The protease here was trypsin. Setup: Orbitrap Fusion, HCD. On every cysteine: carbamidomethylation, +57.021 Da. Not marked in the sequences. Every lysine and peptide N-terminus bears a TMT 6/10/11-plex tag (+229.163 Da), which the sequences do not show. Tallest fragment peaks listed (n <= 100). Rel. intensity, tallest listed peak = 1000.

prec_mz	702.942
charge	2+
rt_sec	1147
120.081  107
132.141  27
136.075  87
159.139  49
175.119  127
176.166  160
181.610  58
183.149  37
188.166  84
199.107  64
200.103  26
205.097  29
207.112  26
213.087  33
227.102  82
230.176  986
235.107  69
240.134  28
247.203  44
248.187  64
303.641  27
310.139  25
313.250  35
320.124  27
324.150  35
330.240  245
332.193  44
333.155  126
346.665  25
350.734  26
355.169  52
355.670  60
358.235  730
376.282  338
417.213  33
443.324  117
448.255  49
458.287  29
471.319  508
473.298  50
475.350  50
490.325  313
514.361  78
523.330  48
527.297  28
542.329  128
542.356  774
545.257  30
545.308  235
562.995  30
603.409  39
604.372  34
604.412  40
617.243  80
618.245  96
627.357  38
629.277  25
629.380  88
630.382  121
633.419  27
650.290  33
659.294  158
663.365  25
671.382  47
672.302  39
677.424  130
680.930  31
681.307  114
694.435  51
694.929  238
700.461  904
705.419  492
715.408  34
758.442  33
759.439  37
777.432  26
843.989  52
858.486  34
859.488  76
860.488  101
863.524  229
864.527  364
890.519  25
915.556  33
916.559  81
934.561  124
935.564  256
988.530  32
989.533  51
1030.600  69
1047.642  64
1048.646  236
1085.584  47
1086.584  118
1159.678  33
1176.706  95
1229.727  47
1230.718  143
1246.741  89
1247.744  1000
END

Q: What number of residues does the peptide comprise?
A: The peptide is 8 residues long.

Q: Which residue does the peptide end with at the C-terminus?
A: Lysine, symbol K.

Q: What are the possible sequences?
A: QLAYPINK
Conf.: high

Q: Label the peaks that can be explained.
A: 136.075 immonium Y, 207.112 int(AY-CO), 235.107 int(AY), 330.240 a1, 350.734 y4++, 358.235 b1, 376.282 y1, 443.324 a2, 471.319 b2, 473.298 y2-NH3, 490.325 y2, 514.361 a3, 542.356 b3, 603.409 y3, 677.424 a4, 694.435 prec-NH3++, 700.461 y4, 705.419 b4, 863.524 y5, 915.556 b6, 934.561 y6, 1047.642 y7

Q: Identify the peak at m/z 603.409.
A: The peak at m/z 603.409 is y3: the last 3 residues (INK), charge 1+.

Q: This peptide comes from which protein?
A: Small ribosomal subunit protein bS6 (rpsF, P0A4D1), residues 46 to 53.

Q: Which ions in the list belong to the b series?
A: b1, b2, b3, b4 and b6.

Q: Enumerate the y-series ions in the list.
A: y1, y2, y3, y4, y5, y6 and y7.